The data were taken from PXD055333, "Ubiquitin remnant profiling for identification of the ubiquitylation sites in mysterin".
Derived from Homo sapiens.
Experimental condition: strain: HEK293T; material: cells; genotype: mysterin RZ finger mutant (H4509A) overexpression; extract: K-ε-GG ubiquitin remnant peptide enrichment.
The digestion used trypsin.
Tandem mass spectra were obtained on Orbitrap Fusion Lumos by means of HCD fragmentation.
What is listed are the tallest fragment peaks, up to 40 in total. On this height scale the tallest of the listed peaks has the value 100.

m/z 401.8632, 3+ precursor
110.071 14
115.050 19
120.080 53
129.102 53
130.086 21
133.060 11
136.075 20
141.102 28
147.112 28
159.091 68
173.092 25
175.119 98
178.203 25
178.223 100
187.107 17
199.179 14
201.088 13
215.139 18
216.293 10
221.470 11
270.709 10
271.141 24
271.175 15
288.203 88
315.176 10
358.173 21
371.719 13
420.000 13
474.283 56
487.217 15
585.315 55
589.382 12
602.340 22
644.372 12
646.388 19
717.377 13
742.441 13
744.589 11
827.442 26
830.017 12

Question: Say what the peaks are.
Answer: y1 +R at 175.119, y2 +I at 288.203, y3 +W at 474.283, y4 +Q at 602.340, y5 +D at 717.377, b2 +DK(gg) at 358.173, b3 +E at 487.217, y2-17 at 271.175, y4-17 at 585.315, imm. W at 159.091

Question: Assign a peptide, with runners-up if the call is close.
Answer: DK(gg)EDQWIR - 99%

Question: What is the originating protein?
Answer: Acireductone dioxygenase (ADI1, Q9BV57), residues 109 to 116.

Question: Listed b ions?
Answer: b2 and b3.